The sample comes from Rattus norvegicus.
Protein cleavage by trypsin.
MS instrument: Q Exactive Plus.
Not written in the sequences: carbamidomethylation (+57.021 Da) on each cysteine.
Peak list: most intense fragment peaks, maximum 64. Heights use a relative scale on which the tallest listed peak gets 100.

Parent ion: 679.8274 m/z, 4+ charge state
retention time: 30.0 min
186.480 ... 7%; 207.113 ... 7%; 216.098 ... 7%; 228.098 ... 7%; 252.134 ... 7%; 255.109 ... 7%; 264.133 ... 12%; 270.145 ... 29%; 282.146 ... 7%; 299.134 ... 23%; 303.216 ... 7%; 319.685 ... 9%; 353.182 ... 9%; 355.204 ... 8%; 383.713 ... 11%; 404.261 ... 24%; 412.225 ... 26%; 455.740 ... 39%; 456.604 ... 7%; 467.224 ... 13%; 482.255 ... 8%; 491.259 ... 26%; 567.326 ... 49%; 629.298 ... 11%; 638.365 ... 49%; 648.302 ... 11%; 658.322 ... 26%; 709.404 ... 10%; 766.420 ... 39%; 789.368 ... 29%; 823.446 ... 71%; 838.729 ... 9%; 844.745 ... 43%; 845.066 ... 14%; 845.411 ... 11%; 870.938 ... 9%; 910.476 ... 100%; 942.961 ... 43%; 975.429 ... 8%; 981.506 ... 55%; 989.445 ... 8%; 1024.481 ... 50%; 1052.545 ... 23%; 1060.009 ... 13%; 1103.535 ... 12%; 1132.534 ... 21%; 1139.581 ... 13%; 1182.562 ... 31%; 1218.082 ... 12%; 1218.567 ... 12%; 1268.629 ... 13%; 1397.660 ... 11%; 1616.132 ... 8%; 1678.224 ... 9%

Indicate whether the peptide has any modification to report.
The answer is no.

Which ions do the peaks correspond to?
ion	m/z
y2+	303.216
y3+	404.261
y4+	567.326
y5+	638.365
y5++	319.685
y6+	709.404
y6++	355.204
y7+	766.420
y7++	383.713
y8+	823.446
y8++	412.225
y9+	910.476
y9++	455.740
y10+	981.506
y10++	491.259
y11+	1052.545
y12+	1139.581
y13+	1268.629
y14+	1397.660
y17++	870.938
y19++	942.961
y20++	1024.481
y21++	1060.009
y22++	1103.535
y24++	1182.562
y25++	1218.082
y26+++	844.745
b3+	282.146
b4+	353.182
b16++	789.368
y10-H2O++	482.255
b3-H2O+	264.133
int. SQ	216.098
int. PAT-H2O	252.134
int. PAT	270.145

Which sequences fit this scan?
SPPATGSAYGSSQKEESAASGGAAYTKR (firm, 99%)

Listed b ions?
b3, b4 and b16.

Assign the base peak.
What appears at m/z 910.476 is y9+, namely the last 9 residues (SGGAAYTKR), charge 1+.

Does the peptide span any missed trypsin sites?
2 skipped, after K14 and K27.